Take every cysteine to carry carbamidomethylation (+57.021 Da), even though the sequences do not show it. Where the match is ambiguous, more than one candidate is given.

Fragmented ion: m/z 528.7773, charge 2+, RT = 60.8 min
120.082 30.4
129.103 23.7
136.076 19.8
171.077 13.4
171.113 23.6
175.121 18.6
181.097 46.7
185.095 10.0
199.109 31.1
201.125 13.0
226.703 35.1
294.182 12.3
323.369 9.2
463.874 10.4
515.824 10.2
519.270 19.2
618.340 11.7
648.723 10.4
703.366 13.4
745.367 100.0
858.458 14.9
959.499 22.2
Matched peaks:
a2 171.113
y1 175.121
b2-H2O 181.097
b2 199.109
b3-H2O 294.182
y4 519.270
y6 745.367
y7 858.458
y8 959.499
Matches: {"PTLPEGWTR": "99%"}
Modified residues: none; Chemical formula: C48H73N13O14; Mass error: +0.1 ppm; Backbone bonds with an ion: 5 of 8; Protein: Methyl-CpG-binding protein 2 (MECP2, P51608); Position in protein: 98-106; Peptide ends: one end was not made by the enzyme

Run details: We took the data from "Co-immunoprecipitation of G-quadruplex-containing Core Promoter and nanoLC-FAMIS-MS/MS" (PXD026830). This one is from Homo sapiens. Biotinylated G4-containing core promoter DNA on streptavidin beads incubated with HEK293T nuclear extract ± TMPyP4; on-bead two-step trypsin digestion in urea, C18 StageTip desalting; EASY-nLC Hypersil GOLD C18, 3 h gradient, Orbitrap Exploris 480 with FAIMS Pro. Sample details: strain: HEK293T; material: nuclear extract; extract: pull-down with biotinylated G4-containing core promoter DNA; treatment: vehicle (DMSO). Enzymatic digestion was performed using trypsin. Mass spectrometer Orbitrap Exploris 480, fragmentation HCD.